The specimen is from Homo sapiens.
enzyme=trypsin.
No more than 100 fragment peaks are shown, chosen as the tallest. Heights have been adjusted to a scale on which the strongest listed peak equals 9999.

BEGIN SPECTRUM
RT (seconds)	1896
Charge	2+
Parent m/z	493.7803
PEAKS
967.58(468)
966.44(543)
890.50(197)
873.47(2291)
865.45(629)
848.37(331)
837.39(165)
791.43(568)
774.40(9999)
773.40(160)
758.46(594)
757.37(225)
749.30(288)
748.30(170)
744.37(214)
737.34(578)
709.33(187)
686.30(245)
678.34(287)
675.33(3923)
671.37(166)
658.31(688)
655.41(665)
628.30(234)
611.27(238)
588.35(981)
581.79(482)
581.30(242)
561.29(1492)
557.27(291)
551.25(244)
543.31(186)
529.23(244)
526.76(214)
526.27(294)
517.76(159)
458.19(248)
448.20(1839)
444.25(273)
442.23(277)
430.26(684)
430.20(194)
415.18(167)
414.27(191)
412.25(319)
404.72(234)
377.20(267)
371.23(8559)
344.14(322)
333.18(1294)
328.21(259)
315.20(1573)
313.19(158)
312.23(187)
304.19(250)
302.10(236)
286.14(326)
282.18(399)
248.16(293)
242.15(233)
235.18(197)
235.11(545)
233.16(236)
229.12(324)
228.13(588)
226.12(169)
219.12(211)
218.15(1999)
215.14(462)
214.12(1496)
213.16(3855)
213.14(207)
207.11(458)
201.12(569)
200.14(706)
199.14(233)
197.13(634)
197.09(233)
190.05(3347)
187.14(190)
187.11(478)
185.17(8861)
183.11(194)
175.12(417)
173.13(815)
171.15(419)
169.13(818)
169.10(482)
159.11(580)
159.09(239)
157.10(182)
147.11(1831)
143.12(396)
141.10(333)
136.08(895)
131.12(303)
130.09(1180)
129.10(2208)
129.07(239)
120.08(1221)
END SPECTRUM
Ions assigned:
129.10	y(1)-H2O
130.09	y(1)-NH3
147.11	y(1)
171.15	internal VV-CO
185.17	a(2)
199.14	internal VV
200.14	y(2)-H2O
201.12	y(2)-NH3
213.16	b(2)
214.12	internal VN
218.15	y(2)
228.13	internal NI
229.12	internal ID
302.10	internal DN(deam)A
312.23	b(3)
313.19	internal VVN
333.18	y(3)
344.14	internal IDN(deam)
442.23	internal VNID
448.20	y(4)
458.19	internal NIDN(deam)
561.29	y(5)
658.31	y(6)-NH3
675.33	y(6)
757.37	y(7)-NH3
774.40	y(7)
873.47	y(8)
Match: LVVNIDN(deam)AK (confidence 99%)
Molecular formula: C43H75N11O15; Precursor mass error: +1.7 ppm; Explained intensity: 55%; Protein match: Keratin, type I cuticular Ha4 (KRT34, O76011); Protein positions: 127-135; Species: Homo sapiens; Measured neutral mass: 985.546 Da; Order not shown by the fragments: none